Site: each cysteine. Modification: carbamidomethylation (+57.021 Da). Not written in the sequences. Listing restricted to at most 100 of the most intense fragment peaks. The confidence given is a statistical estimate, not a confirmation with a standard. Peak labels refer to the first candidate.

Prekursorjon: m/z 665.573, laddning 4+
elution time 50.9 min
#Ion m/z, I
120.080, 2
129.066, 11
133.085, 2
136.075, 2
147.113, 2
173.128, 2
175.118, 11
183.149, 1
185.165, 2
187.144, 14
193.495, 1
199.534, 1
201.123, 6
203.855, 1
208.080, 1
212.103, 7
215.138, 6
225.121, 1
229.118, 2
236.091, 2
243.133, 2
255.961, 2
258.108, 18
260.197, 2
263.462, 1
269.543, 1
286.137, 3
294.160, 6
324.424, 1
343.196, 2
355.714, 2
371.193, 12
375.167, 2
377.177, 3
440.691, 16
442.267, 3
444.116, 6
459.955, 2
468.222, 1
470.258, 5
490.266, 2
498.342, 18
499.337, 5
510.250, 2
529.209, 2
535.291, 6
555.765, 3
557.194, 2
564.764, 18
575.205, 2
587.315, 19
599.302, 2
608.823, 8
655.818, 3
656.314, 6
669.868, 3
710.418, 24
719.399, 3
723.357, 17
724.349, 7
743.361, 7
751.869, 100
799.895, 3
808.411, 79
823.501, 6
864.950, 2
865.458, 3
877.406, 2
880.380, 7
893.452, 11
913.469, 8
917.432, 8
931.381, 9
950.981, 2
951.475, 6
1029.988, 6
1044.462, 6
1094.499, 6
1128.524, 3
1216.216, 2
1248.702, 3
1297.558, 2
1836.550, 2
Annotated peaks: F immonium at 120.080 | int. LS-CO at 173.128 | y1 at 175.118 | int. LS at 201.123 | int. EL-CO at 215.138 | int. EL-H2O at 225.121 | int. VE at 229.118 | int. EL at 243.133 | int. VEG at 286.137 | y5++ at 294.160 | y3 at 377.177 | y4 at 490.266 | y9++ at 535.291 | y5 at 587.315 | b6 at 599.302 | y10++ at 608.823 | y12++ at 723.357 | y13-NH3++ at 743.361 | y13++ at 751.869 | y14-NH3++ at 799.895 | y14++ at 808.411 | y15++ at 864.950 | y15++ isotope at 865.458 | y8 at 913.469 | b9 at 931.381 | y17++ at 950.981 | b10 at 1044.462
Rank 1: AELVEGCDGILGDNFRPTQPLSDR
Estimated confidence: secure, 99%
Chemical formula: C112H179N33O40S | Calculated monoisotopic mass: 2658.2708 Da | Explained intensity: 53% | Bond coverage: 13 of 23 | Source protein: Carbonic anhydrase-related protein (CA8, P35219) | Species: Homo sapiens | Residues whose order the peaks leave open: A1-G6, D8-G9, D13-N14, P17-Q19, S22-D23

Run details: The sample was taken from Homo sapiens. The method of fragmentation was HCD.